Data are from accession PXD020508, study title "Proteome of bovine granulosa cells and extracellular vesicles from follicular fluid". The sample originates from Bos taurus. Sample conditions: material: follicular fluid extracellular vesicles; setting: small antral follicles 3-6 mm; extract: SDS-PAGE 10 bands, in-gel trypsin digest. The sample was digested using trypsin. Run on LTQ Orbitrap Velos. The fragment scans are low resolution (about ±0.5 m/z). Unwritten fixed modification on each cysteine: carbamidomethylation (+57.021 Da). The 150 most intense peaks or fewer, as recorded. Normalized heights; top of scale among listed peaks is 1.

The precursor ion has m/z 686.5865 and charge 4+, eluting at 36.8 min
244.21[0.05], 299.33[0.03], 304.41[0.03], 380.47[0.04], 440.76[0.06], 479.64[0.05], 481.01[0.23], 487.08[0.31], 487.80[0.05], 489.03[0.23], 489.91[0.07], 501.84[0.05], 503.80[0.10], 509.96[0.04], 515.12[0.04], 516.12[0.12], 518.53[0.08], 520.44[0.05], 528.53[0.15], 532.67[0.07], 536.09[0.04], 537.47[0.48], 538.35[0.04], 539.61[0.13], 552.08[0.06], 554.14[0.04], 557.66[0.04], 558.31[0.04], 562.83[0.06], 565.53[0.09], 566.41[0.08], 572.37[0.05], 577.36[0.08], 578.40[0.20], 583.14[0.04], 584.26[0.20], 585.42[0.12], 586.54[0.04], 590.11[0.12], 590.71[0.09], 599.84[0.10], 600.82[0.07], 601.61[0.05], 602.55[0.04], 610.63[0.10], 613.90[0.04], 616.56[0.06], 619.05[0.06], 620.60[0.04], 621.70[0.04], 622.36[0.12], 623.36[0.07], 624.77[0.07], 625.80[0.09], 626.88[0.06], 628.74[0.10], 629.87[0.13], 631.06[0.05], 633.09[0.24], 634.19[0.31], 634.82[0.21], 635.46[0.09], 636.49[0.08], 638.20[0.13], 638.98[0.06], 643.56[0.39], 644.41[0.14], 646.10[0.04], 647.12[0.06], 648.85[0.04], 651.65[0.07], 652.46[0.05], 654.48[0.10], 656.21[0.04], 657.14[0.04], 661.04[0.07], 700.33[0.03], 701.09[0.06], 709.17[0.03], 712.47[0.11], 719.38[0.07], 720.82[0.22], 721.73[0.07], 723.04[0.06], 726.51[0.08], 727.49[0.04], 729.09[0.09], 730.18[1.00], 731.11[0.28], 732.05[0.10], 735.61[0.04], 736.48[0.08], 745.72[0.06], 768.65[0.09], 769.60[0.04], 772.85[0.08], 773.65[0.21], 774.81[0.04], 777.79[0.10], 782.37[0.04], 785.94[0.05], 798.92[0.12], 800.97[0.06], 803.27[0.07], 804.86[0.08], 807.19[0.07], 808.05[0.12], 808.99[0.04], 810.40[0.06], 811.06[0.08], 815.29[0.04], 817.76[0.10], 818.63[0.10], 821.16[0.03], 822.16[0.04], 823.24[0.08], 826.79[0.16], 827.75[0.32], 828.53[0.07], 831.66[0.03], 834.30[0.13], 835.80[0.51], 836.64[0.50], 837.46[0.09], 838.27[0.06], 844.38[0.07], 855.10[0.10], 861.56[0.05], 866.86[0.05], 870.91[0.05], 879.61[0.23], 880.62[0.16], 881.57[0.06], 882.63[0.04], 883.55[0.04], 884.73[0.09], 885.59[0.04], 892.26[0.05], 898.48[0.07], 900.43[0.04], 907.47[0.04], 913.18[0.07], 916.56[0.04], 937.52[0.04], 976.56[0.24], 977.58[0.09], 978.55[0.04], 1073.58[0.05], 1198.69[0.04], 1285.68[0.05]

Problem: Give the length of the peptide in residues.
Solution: It contains 27 residues.

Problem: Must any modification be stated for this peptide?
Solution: No modifications to list.

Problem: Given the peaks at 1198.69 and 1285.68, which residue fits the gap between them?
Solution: The gap is 86.99, which matches serine (S), residue mass 87.03.

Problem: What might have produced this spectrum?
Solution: VDKKNEGTYYSPSGSGPPPSGSHVAPK [99%]

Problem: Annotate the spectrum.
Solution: y2 = 244.21, y8 = 782.37, y9 = 879.61, y10 = 976.56, y10^2+ = 489.03, y11 = 1073.58, y11^2+ = 537.47, y16^2+ = 730.18, y16^3+ = 487.08, y17^2+ = 773.65, y17^3+ = 516.12, y18^2+ = 855.10, b10 = 1198.69, b10^2+ = 599.84, b11 = 1285.68, b11^2+ = 643.56, b16^2+ = 835.80, b17^2+ = 884.73, b25^3+ = 834.30, y14^2+ or y6 = 638.20, y9 M+1 = 880.62, y10 M+1 = 977.58

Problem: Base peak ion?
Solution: m/z 730.18 = y16^2+; the last 16 residues (PSGSGPPPSGSHVAPK), charge 2+.

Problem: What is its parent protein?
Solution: ferroxidase (CP, A0A3Q1NJB1), residues 481 to 507.

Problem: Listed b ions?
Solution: b10, b11, b16, b17 and b25.